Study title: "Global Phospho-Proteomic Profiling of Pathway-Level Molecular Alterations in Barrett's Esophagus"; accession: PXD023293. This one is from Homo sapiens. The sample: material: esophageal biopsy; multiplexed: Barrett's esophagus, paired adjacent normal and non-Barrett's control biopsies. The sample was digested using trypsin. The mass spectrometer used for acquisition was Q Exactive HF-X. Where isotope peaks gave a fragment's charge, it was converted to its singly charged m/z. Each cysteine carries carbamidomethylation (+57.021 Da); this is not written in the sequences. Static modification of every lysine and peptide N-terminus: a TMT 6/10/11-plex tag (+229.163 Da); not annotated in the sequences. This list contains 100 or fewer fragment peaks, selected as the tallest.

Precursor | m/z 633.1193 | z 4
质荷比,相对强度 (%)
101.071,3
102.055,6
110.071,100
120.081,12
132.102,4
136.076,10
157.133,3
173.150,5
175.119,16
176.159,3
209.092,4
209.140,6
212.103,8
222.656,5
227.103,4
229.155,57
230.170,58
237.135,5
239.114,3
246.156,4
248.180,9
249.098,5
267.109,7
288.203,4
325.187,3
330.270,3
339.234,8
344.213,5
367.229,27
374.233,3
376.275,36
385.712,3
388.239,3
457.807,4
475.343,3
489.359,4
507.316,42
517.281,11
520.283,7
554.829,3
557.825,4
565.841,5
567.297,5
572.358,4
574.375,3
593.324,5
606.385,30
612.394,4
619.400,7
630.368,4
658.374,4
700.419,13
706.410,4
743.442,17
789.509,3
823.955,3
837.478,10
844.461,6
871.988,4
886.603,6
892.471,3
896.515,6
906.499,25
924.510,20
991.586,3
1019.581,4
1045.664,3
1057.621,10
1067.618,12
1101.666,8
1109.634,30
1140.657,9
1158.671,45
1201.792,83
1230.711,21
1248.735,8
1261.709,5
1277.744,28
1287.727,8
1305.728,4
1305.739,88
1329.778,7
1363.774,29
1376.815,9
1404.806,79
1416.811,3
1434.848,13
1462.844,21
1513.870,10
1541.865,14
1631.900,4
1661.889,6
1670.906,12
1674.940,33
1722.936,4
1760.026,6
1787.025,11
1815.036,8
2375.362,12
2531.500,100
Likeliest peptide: HPELADKNVPNLHVMK - confident
Molecular formula: C105[13C]12H192N27[15N]3O29S
Intensity explained: 30%
Bonds covered: 11 of 15
Stretches of unproven order: P2-E3, A5-D6, K7-N8, P10-N11
Fragment ions: Imm-E at 102.055 | Imm-H at 110.071 | intact tag at 230.170 | int. PNL at 325.187 | a1 at 339.234 | b1 at 367.229 | y1 at 376.275 | y2 at 507.316 | b3 at 593.324 | y3 at 606.385 | int. ADKN at 658.374 | b4 at 706.410 | y4 at 743.442 | b11 2+ at 837.478 | b6 at 892.471 | y7 at 1067.618 | b8 at 1363.774 | a9 at 1434.848 | b9 at 1462.844 | b12 at 1787.025